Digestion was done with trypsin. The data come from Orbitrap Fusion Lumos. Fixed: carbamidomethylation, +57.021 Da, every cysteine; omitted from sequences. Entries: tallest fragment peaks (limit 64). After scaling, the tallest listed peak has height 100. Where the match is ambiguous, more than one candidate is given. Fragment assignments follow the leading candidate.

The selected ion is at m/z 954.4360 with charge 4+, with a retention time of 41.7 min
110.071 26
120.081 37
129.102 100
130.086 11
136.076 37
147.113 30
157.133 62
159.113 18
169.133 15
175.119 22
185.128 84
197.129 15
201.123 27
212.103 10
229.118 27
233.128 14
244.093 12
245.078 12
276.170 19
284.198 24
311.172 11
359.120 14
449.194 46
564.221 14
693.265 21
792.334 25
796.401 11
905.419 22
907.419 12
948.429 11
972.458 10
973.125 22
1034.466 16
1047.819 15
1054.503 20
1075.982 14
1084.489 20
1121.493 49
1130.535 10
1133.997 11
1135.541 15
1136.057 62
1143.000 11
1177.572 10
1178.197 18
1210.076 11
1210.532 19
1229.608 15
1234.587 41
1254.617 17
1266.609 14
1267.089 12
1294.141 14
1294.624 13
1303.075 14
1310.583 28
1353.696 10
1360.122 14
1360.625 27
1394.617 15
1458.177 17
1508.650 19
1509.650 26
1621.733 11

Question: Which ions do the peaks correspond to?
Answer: {"y1": 175.119, "y4": 449.194, "y5": 564.221, "y6": 693.265, "y7": 792.334, "y8": 905.419, "y9": 1034.466, "y10": 1121.493, "y11": 1234.587, "y12": 1394.617, "y13": 1508.650, "y14": 1621.733, "y20^2": 1084.489, "y22^2": 1210.532, "y24^2": 1310.583, "y25^2": 1360.122, "y27^2": 1458.177, "y27^3": 972.458, "b2": 185.128, "b3": 284.198, "y20-17^2": 1075.982, "b11-18": 1177.572, "a2": 157.133, "int(PV-28)": 169.133, "int(PV)": 197.129, "int(SI)": 201.123, "int(NP)": 212.103, "int(VE)": 229.118, "int(EN)": 244.093, "int(ED)": 245.078, "int(NPV)": 311.172, "int(DEN)": 359.120, "immonium H": 110.071, "y25^2 M+1": 1360.625, "y13 M+1": 1509.650}

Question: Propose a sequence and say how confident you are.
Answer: {"ALVEEDENPVVSIHDHGSAGHLNCLSELVEDCGGR": "99%"}

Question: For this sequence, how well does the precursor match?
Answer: Calculation gives m/z 954.4403, hence an error of -4.6 ppm.

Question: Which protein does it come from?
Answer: Phosphoribosylformylglycinamidine synthase (purL, A0A2G8IAN7), residues 443 to 477.

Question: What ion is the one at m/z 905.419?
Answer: The ion observed at m/z 905.419 is y8. It represents the last 8 residues (LVEDCGGR), charge 1+.

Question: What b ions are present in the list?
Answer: b2 and b3.